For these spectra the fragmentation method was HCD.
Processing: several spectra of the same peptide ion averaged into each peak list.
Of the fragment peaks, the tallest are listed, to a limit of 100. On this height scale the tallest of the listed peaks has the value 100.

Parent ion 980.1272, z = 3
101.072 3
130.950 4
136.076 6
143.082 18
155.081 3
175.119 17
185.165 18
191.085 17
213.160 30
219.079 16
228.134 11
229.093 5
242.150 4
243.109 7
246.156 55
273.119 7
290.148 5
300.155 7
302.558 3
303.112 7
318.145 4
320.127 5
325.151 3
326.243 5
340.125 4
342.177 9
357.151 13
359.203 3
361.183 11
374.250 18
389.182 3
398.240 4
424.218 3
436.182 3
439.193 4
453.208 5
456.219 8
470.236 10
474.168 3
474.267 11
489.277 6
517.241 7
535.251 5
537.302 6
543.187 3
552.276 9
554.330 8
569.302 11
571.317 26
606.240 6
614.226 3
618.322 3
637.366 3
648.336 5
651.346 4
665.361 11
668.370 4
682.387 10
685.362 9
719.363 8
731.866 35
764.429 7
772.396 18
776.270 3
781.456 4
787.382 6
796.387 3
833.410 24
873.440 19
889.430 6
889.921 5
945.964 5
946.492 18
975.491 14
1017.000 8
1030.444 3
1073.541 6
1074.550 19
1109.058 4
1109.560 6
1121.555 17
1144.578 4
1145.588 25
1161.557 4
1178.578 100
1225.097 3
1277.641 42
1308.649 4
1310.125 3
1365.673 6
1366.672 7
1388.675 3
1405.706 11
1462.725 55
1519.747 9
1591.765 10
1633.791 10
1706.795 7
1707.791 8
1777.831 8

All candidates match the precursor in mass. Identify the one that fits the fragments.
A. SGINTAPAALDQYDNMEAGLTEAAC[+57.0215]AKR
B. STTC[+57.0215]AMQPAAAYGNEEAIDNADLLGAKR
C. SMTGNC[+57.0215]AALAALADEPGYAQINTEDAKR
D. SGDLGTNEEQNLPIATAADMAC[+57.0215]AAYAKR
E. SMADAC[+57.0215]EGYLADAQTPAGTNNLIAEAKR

The peptide is SMTGNC[+57.0215]AALAALADEPGYAQINTEDAKR (C). Matched b and y ions stand at 2 for A, 2 for B, 25 for C, 3 for D and 3 for E.

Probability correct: 99%
Ions assigned: {"101.072": "imm Q", "136.076": "imm Y", "175.119": "y(1)", "191.085": "a(2)", "219.079": "b(2)", "273.119": "int TGN", "300.155": "int LAD", "303.112": "int C[+57.0215]AA", "318.145": "int PGY", "320.127": "b(3)", "374.250": "y(3)", "389.182": "int PGYA", "474.168": "b(5)-NH3", "489.277": "y(4)", "517.241": "int PGYAQ", "618.322": "y(5)", "719.363": "y(6)", "731.866": "y(13)++", "776.270": "b(8)-NH3", "787.382": "y(14)-H2O++", "796.387": "y(14)++", "833.410": "y(7)", "945.964": "y(17)++", "946.492": "y(8)", "1017.000": "y(19)++", "1030.444": "b(11)-H2O", "1073.541": "y(20)++", "1074.550": "y(9)", "1109.058": "y(21)++", "1109.560": "y(21)++ iso1", "1144.578": "y(22)++", "1145.588": "y(10)", "1308.649": "y(11)", "1310.125": "y(25)++", "1365.673": "y(12)", "1366.672": "y(12) iso1", "1462.725": "y(13)", "1591.765": "y(14)", "1706.795": "y(15)", "1707.791": "y(15) iso1", "1777.831": "y(16)"}